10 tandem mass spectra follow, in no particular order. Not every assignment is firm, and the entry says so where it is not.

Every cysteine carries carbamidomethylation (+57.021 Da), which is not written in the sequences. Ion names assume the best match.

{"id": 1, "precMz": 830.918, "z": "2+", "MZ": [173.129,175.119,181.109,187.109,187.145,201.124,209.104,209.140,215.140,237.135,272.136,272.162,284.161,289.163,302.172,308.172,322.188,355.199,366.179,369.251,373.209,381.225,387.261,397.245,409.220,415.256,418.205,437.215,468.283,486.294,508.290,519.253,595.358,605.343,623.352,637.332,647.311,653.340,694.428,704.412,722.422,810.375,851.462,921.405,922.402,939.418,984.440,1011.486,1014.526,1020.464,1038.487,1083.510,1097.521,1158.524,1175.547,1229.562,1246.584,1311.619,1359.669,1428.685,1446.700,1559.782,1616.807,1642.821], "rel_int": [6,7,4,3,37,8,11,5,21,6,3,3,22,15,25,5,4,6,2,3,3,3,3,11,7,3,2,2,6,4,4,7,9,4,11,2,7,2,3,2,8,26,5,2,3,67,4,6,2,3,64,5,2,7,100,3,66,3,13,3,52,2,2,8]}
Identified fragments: 173.13 (IS-CO internal), 175.12 (y1), 181.11 (AH-CO internal), 187.15 (a2), 201.12 (IS internal), 209.10 (AH internal), 209.14 (HV-CO internal), 215.14 (b2), 237.14 (HV internal), 272.14 (y2-NH3), 272.16 (SIA internal), 284.16 (b3-H2O), 289.16 (y2), 302.17 (b3), 308.17 (AHV internal), 322.19 (IAH internal), 366.18 (HVE internal), 387.26 (a4), 397.25 (b4-H2O), 409.22 (SIAH internal), 415.26 (b4), 418.21 (y3), 437.22 (AHVE internal), 468.28 (b5-H2O), 486.29 (b5), 519.25 (y4), 595.36 (a6), 605.34 (b6-H2O), 623.35 (b6), 647.31 (y5), 694.43 (a7), 704.41 (b7-H2O), 722.42 (b7), 810.38 (y6), 851.46 (b8), 921.41 (y7-H2O), 939.42 (y7), 1014.53 (b9), 1038.49 (y8), 1158.52 (y9-NH3), 1175.55 (y9), 1229.56 (y10-NH3), 1246.58 (y10), 1359.67 (y11), 1428.69 (y12-H2O), 1446.70 (y12), 1559.78 (y13)
Peptide candidates:
  TISIAHVEYQTENR, probability 99%
Organism: Streptomyces rimosus
Order not shown by the fragments: none

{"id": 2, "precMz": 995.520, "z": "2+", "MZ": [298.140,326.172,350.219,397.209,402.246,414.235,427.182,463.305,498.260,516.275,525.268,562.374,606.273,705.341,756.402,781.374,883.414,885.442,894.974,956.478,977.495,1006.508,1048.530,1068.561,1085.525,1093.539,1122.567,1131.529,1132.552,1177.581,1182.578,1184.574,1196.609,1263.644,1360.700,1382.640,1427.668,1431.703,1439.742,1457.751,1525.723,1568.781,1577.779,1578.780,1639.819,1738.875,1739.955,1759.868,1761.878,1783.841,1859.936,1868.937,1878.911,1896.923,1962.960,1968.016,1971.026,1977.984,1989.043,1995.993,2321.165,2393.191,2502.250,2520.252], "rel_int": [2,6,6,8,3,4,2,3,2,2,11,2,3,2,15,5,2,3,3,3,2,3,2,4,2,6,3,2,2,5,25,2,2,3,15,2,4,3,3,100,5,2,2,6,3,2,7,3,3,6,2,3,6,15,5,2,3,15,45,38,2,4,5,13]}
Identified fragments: 350.22 (b3), 463.31 (b4), 525.27 (b10-NH3 2+), 562.37 (b5), 1048.53 (b10-H2O), 1525.72 (y14)
Peptide candidates:
  LHVIVGDSNMSETTMLLK as its M+2 isotope, probability 35%
  another sequence or form, probability 65%

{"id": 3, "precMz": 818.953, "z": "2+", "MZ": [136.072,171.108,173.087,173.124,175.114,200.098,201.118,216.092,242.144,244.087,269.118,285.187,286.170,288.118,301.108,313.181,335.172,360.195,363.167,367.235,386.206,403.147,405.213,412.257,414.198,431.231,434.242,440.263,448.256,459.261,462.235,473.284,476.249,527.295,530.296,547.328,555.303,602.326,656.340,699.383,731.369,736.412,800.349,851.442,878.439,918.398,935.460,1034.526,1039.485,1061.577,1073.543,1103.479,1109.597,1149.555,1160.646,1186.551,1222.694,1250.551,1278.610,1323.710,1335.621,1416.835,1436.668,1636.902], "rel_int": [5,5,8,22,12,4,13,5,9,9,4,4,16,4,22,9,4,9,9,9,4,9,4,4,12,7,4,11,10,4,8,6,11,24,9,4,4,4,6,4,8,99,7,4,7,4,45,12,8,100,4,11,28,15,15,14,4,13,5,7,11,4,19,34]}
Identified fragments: 360.20 (YVP internal), 363.17 (GAAY internal), 405.21 (AAYV internal), 431.23 (AYVP internal), 440.26 (y4), 448.26 (a5), 476.25 (b5), 736.41 (y7), 851.44 (y8), 1061.58 (y10), 1160.65 (y11), 1323.71 (y12)
Peptide candidates:
  LGAAYVPLDPQAPPAR as its M+1 isotope, probability 85%
  another sequence or form, probability 15%
Organism: Streptomyces rimosus
Order not shown by the fragments: L1-A4, P7-L8, P10-A12, P13-R16

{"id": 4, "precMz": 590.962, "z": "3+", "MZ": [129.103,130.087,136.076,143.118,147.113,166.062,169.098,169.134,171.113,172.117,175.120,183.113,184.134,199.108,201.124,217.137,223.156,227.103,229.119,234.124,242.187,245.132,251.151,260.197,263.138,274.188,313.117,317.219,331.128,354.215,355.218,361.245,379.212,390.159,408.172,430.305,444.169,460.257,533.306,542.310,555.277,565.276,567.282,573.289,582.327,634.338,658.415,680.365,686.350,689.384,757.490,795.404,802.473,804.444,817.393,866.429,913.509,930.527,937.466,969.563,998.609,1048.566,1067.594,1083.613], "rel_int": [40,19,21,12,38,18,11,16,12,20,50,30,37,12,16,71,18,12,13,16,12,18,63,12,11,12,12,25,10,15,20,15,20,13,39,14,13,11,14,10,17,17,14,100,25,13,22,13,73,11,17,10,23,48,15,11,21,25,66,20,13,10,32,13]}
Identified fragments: 175.12 (y1), 460.26 (y4), 565.28 (y10 2+), 686.35 (y6), 817.39 (y7), 937.47 (b10-NH3)
Peptide candidates:
  ATIN(deam)GIANPTMPEVGER, probability 55%
  another sequence or form, probability 45%

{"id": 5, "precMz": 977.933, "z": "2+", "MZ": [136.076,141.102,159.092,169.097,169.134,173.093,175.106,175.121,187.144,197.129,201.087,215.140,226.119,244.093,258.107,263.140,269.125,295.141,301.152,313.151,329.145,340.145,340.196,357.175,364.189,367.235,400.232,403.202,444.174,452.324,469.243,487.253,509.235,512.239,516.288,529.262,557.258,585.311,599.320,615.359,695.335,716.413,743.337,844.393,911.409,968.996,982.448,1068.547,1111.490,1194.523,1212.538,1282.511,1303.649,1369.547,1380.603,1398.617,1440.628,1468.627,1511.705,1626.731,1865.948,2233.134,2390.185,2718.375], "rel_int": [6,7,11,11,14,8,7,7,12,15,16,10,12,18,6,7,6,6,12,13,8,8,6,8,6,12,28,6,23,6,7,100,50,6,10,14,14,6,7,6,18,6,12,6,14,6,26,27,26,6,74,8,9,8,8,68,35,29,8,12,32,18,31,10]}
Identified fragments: 141.10 (PA-CO internal), 159.09 (immonium W), 169.10 (PA internal), 169.13 (VP-CO internal), 173.09 (a2), 175.11 (y2), 197.13 (VP internal), 201.09 (b2), 226.12 (PAG internal), 244.09 (QD internal), 258.11 (EQ internal), 301.15 (a3), 313.15 (PAGS internal), 329.15 (b3), 357.18 (QDL internal), 444.17 (b4), 469.24 (y6-H2O), 487.25 (y6), 529.26 (a5), 557.26 (b5), 743.34 (b6), 844.39 (b7), 911.41 (y10), 982.45 (y11), 1111.49 (y12), 1194.52 (y13-H2O), 1212.54 (y13), 1282.51 (b11), 1369.55 (b12), 1380.60 (y14-H2O), 1398.62 (y14), 1440.63 (a13), 1468.63 (b13), 1511.71 (y15), 1626.73 (y16)
Peptide candidates:
  AEQDLWTEATDSVPAGSGV + a sodium ion in place of a proton (+21.982 Da) (site open), probability 90%
Organism: Streptomyces rimosus

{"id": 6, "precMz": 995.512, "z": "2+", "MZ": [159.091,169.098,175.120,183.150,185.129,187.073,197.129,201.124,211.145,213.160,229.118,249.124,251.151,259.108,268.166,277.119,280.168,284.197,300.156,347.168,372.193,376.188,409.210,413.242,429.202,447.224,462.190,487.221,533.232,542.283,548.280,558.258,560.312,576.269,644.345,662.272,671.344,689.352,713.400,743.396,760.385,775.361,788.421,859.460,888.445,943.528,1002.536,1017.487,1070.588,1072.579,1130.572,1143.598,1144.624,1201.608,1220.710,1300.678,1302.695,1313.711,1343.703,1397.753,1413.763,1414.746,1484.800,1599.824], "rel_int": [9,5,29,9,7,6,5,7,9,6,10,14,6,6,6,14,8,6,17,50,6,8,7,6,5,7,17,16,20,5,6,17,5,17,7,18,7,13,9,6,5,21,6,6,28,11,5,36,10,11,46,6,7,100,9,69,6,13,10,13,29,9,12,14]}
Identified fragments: 175.12 (y1), 185.13 (AL internal), 187.07 (DA internal), 201.12 (LD-CO internal), 213.16 (LV internal), 229.12 (LD internal), 249.12 (a2), 259.11 (b2-H2O), 277.12 (b2), 284.20 (ALV internal), 300.16 (LDA internal), 347.17 (y3), 372.19 (b3-H2O), 376.19 (FLD internal), 413.24 (LDAL internal), 429.20 (LEAD internal), 447.22 (FLDA internal), 487.22 (b4-H2O), 533.23 (y5), 558.26 (b5-H2O), 576.27 (b5), 662.27 (y6), 671.34 (b6-H2O), 689.35 (b6), 775.36 (y7), 788.42 (b7), 859.46 (b8), 888.45 (y8), 1017.49 (y9), 1130.57 (y10), 1201.61 (y11), 1300.68 (y12), 1413.76 (y13), 1484.80 (y14), 1599.82 (y15)
Peptide candidates:
  EFLDALVALELLEADGDR as its M+1 isotope, probability 99%
Organism: Streptomyces rimosus
Order not shown by the fragments: E1-F2, A14-D15, G16-D17

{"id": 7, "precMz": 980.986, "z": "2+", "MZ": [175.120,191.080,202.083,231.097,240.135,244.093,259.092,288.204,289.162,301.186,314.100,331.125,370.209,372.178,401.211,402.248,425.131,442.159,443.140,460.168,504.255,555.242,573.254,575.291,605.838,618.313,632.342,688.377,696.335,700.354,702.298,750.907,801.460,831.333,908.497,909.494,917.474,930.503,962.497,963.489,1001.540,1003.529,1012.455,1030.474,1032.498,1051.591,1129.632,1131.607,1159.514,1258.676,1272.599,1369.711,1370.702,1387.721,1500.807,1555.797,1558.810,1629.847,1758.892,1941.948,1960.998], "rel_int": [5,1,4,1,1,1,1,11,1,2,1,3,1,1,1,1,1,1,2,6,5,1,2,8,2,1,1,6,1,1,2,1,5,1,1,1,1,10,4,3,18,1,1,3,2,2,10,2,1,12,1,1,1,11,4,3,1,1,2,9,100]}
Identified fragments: 175.12 (y1), 202.08 (b2), 231.10 (EE-CO internal), 244.09 (NE internal), 259.09 (EE internal), 289.16 (y2), 314.10 (b3-NH3), 331.13 (b3), 372.18 (EEL internal), 442.16 (b4-H2O), 443.14 (b4-NH3), 460.17 (b4), 504.26 (y4), 555.24 (b5-H2O), 573.25 (b5), 575.29 (y5), 688.38 (y6), 702.30 (b6), 750.91 (y13 2+), 801.46 (y7), 831.33 (b7), 930.50 (y8), 1001.54 (y9), 1012.46 (b9-H2O), 1030.47 (b9), 1129.63 (y10), 1159.51 (b10), 1258.68 (y11), 1272.60 (b11), 1369.71 (y12-H2O), 1370.70 (y12-NH3), 1387.72 (y12), 1500.81 (y13), 1629.85 (y14), 1758.89 (y15)
Peptide candidates:
  SNEELEEKAELLASQNR as its M+1 isotope, probability 99%
Organism: Streptomyces rimosus
Order not shown by the fragments: S1-N2, S14-Q15

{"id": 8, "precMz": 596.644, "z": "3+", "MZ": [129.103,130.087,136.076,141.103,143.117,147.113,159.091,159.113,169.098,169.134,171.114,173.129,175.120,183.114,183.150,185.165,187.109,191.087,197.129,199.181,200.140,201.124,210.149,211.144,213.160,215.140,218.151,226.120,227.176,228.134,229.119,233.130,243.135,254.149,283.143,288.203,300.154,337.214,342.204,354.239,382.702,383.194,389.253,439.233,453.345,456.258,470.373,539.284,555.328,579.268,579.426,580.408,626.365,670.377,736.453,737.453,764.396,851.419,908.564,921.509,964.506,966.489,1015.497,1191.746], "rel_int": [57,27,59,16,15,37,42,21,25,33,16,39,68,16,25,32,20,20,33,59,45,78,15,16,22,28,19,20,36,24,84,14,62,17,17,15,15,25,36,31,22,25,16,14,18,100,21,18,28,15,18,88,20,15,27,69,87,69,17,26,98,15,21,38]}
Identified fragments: 175.12 (y1), 439.23 (y4-NH3), 456.26 (y4), 539.28 (b6-H2O), 555.33 (y5), 626.37 (y6), 670.38 (b7), 1015.50 (b10)
Peptide candidates:
  PSGTTLITEDFAVPPSR, probability 90%
Organism: Streptomyces rimosus
Order not shown by the fragments: P1-I7, T8-D10, P14-S16

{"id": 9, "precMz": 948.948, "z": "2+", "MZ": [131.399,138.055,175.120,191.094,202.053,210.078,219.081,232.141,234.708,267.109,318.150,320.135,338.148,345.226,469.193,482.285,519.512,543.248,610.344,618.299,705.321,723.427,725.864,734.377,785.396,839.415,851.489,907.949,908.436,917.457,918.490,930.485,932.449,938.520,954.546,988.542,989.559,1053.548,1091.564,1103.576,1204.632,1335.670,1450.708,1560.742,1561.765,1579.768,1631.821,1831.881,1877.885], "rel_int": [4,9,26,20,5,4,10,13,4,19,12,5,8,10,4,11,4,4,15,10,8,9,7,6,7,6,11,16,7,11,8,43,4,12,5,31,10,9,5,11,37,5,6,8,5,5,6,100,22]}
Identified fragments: 175.12 (y1), 219.08 (b2), 232.14 (y2), 318.15 (b3), 345.23 (y3), 482.29 (y4), 610.34 (y5), 723.43 (y6), 839.42 (y14 2+), 851.49 (y7), 988.54 (y8), 1103.58 (y9), 1204.63 (y10), 1335.67 (y11), 1560.74 (y13-H2O)
Peptide candidates:
  AM(ox)VENMTDHQIQHLGR as its M+1 isotope, probability 99%
Organism: Streptomyces rimosus
Order not shown by the fragments: A1-M2, E4-N5

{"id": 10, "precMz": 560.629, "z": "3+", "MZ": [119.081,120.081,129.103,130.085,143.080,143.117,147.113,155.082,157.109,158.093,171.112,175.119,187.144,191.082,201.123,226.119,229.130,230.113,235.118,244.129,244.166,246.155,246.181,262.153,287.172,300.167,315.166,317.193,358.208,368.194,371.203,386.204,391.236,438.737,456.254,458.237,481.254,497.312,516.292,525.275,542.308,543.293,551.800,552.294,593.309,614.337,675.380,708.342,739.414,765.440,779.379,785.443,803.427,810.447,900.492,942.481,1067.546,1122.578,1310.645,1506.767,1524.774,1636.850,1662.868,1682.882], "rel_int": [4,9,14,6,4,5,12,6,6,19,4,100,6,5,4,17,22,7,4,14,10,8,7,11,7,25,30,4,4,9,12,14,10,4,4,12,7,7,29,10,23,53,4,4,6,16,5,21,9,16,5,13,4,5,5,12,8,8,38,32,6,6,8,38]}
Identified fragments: 157.11 (y1-H2O), 158.09 (y1-NH3), 175.12 (y1), 262.15 (y2), 456.25 (b4), 593.31 (b5), 675.38 (y6), 708.34 (b6), 779.38 (b7), 803.43 (y7), 900.49 (y8)
Peptide candidates:
  RAVEHDAPQITQASR as its M+1 isotope, probability 99%
Organism: Streptomyces rimosus
Order not shown by the fragments: R1-E4, I10-A13

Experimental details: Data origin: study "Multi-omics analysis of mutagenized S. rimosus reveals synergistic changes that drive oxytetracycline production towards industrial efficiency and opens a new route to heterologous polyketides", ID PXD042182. Organism of origin: Streptomyces rimosus subsp. rimosus. The sample was digested using trypsin. Measured on Q Exactive HF. Peaks come from MaxQuant's processed lists, in which most multiply charged fragments are given as 1+.